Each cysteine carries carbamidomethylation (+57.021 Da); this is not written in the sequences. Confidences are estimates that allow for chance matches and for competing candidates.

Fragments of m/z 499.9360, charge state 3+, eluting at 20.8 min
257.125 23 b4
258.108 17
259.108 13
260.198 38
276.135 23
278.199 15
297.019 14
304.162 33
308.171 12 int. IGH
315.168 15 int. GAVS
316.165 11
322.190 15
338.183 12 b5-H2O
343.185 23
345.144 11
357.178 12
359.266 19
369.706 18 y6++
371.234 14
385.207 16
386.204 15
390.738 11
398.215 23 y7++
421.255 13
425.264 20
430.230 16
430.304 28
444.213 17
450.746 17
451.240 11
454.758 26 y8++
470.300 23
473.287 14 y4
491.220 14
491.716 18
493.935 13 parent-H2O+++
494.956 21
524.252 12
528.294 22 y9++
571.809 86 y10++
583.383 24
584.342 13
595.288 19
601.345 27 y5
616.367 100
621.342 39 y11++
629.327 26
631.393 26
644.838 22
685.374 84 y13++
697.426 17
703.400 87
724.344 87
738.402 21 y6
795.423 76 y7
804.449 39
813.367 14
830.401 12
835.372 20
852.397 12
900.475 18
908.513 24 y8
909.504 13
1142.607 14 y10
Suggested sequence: GAGAVSFIGHQANLR [confident]
Formula: C65H104N22O19
Mass error: +0.9 ppm
Matched intensity: 34%
Backbone bonds with an ion: 9 of 14
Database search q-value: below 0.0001
Protein match: 3-oxoacyl-(Acyl-carrier-protein) synthase (MXAN_0853, Q1DE09)
Position in protein: 250-264
Neutral mass: 1496.786 Da

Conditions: Organism: Myxococcus xanthus DK 1622. The sample: strain: DK1622 background; material: cells. Digest: trypsin. Acquisition details: instrument Orbitrap Exploris 480, fragmentation HCD.